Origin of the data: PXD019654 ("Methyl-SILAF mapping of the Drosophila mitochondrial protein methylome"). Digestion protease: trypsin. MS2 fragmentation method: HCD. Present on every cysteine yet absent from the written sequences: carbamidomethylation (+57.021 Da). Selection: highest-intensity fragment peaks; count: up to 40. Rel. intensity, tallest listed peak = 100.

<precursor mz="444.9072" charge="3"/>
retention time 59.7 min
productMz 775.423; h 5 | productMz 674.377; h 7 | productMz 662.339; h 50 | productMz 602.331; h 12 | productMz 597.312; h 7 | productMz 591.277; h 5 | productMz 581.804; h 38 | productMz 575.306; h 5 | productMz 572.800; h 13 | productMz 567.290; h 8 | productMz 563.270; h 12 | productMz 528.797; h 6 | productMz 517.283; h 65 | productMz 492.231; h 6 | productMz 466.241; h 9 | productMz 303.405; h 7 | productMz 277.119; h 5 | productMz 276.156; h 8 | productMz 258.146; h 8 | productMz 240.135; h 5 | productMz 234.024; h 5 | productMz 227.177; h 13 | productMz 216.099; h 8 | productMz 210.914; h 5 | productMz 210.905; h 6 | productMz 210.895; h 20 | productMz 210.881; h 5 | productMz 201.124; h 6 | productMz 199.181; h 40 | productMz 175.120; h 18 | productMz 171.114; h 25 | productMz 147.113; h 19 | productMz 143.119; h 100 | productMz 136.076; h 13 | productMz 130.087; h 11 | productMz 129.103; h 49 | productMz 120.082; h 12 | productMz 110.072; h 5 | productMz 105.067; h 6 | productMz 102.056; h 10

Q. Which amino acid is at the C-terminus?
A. R = arginine.

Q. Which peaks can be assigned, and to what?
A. y1 +R at 175.120, y3 +YQ at 466.241, y4 +T at 567.290, y8++ at 517.283, y9++ +E at 581.804, b2 +GI at 171.114, y9-H2O++ at 572.800, a2 at 143.119, int(VT) at 201.124, imm. E at 102.056, imm. Y at 136.076

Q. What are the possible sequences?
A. GIEPNRVTYQR [0.99]
Further peaks fit a co-eluting peptide: LIVATDEK, charge 2, m/z 444.76; its peaks: y1 at 147.113, b2 at 227.177, y2 at 276.156, y4 at 492.231, y5 at 563.270, y6 at 662.339, y7 at 775.423